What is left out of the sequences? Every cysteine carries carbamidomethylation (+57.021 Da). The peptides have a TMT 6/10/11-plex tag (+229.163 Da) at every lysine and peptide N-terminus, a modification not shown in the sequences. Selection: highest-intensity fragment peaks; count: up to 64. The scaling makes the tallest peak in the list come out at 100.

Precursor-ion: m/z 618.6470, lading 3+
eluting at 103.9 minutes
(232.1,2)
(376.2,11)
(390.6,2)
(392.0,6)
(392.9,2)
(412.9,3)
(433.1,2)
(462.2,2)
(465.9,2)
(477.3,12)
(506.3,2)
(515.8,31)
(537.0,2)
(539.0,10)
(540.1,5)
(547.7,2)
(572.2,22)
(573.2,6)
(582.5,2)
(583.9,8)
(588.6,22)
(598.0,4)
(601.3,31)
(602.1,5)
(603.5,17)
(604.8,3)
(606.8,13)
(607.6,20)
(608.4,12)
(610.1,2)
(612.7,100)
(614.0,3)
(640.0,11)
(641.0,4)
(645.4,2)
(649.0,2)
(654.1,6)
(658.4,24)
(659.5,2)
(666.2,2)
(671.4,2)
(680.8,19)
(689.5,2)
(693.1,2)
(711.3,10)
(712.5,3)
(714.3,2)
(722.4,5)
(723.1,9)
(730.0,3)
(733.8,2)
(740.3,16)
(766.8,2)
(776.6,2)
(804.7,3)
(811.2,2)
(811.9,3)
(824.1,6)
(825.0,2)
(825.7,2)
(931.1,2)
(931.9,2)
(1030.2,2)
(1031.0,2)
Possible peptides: {"VETEDQVLATFCGR": "99%"}
Elemental formula: C76[13C]4H129N20[15N]O27S
Theoretical neutral mass: 1852.9192 Da
Bond coverage: 7 of 13
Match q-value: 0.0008
Protein: Mannan-binding lectin serine protease 1 (Masp1, P98064)
Position in protein: 85-98
Precursor neutral mass: 1852.919 Da
Peak annotations:
ion	m/z
y(3)	392.0
y(3) iso1	392.9
b(7)++	515.8
y(4)	539.0
y(4) iso1	540.1
b(8)++	572.2
y(10)++	583.9
b(9)++	607.6
prec-H2O+++	612.7
y(5)	640.0
y(5) iso1	641.0
b(10)++	658.4
y(6)	711.3
b(11)-H2O++	723.1
b(12)++	811.9

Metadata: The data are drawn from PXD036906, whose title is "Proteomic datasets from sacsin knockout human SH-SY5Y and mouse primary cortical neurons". Organism(s): Mus musculus. Lysates acetone precipitated, reduced, alkylated, trypsin digested, TMT labelled and mixed, high pH reversed-phase fractionated into 24 concatenated fractions; nanoLC C18 on Orbitrap Fusion Lumos in SPS-MS3 mode. Protease used: trypsin. Fragmented by CID. Low-resolution MS/MS; allow 0.5 m/z on fragment masses.